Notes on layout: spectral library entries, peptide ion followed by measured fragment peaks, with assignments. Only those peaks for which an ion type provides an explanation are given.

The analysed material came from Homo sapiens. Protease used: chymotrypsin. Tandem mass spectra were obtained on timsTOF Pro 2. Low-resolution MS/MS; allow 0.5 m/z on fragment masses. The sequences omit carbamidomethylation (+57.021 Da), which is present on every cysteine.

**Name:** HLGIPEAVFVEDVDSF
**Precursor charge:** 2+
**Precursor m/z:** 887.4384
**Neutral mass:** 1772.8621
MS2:
368.18|12 <y3>,
421.29|32 <b4>,
422.29|11 <b4 M+1>,
482.79|13 <b9²⁺>,
532.33|32 <b10²⁺>,
564.25|6 <y5-H2O>,
582.26|10 <y5>,
596.84|9 <b11²⁺>,
647.38|11 <b6>,
654.36|17 <b12²⁺>,
703.88|8 <b13²⁺>,
711.30|19 <y6>,
712.30|5 <y6 M+1>,
718.40|18 <b7>,
719.40|9 <b7 M+1>,
761.39|8 <b14²⁺>,
792.35|6 <y7-H2O>,
804.91|14 <b15²⁺>,
810.36|11 <y7>,
817.46|100 <b8>,
818.47|37 <b8 M+1>,
878.45|7 <precursor-H2O²⁺>,
957.42|20 <y8>,
958.42|6 <y8 M+1>,
964.52|27 <b9>,
965.52|16 <b9 M+1>,
1063.58|24 <b10>,
1064.59|14 <b10 M+1>,
1192.61|7 <b11>,
1193.61|7 <b11 M+1>,
1307.63|8 <b12>,
1308.63|7 <b12 M+1>
END
Confidence: very strong

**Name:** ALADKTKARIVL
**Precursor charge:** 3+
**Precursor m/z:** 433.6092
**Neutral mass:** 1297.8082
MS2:
350.28|3 <y6²⁺>,
464.85|15 <y8²⁺>,
478.34|5 <b9²⁺>,
499.34|2 <b5>,
500.38|3 <y4>,
522.36|16 <y9²⁺>,
534.85|3 <b10²⁺>,
548.87|15 <y10-H2O²⁺>,
557.88|100 <y10²⁺>,
571.42|19 <y5>,
572.42|4 <y5 M+1>,
614.42|32 <y11²⁺>,
699.50|17 <y6>,
700.51|2 <y6 M+1>,
800.54|31 <y7>,
801.55|13 <y7 M+1>
END
Confidence: very strong

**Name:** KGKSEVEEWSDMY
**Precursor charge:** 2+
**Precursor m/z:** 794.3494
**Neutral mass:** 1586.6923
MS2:
313.15|9 <y2>,
314.15|10 <b3>,
497.20|6 <y4-H2O>,
515.29|9 <y4>,
629.31|19 <b6>,
638.31|100 <b11²⁺>,
701.28|15 <y5>,
703.83|60 <b12²⁺>,
758.43|11 <b7>,
785.37|19 <precursor-H2O²⁺>,
1073.51|12 <b9>,
1160.53|9 <b10>
END
Confidence: very strong

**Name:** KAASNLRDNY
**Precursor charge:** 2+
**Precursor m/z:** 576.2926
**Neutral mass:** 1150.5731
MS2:
200.17|9 <b2>,
254.18|15 <b3-NH3>,
585.36|13 <b6>,
662.31|12 <y5-H2O>,
680.35|36 <y5>,
794.39|24 <y6>,
881.41|70 <y7>,
952.44|79 <y8>,
953.45|43 <y8 M+1>,
970.50|9 <b9>,
1006.47|17 <y9-NH3>,
1023.48|100 <y9>,
1024.47|35 <y9 M+1>
END
Confidence: very strong